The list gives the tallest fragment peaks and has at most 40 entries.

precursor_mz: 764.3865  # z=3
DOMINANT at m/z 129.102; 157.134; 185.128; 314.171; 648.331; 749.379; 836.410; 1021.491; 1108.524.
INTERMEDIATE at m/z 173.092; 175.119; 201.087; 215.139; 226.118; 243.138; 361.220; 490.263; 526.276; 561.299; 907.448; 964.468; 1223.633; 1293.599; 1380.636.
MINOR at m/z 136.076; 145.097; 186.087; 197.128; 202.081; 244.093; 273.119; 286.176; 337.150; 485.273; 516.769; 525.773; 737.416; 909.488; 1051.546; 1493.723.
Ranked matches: {"IAELENKLSGQSGGASTSAESVR": "99%"}
Calculated mass: 2290.1401 Da
Mass error: -1.1 ppm
Bond coverage: 16 of 22
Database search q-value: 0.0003
Protein: Adenylate kinase (ADK1, A0A177DFE8)
Residues: 23-45
Labelled peaks: 185.13 (b2), 836.41 (y8), 157.13 (a2), 1021.49 (y11), 314.17 (b3), 1108.52 (y12), 648.33 (y6), 749.38 (y7), 964.47 (y10), 175.12 (y1), 1380.64 (y15), 561.30 (y5), 361.22 (y3), 201.09 (int. AE), 907.45 (y9), 173.09 (int. AE-CO), 490.26 (y4), 1293.60 (y14), 202.08 (int. SGG), 244.09 (int. EN), 1493.72 (y16), 273.12 (int. SGQ), 186.09 (int. GQ), 286.18 (a3), 485.27 (int. LENK)

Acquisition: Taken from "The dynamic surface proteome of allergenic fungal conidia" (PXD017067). Live conidia washed in ammonium bicarbonate, shaved with trypsin for 5 min, filtered and dried; secreted proteins purified by C4 SPE and digested. Nano-RSLC C18 reversed-phase, Q Exactive Plus/HF, positive mode, Top10 DDA with HCD. Conditions of this sample: organism: Alternaria alternata; material: resting conidia. Enzyme used for proteolysis: trypsin.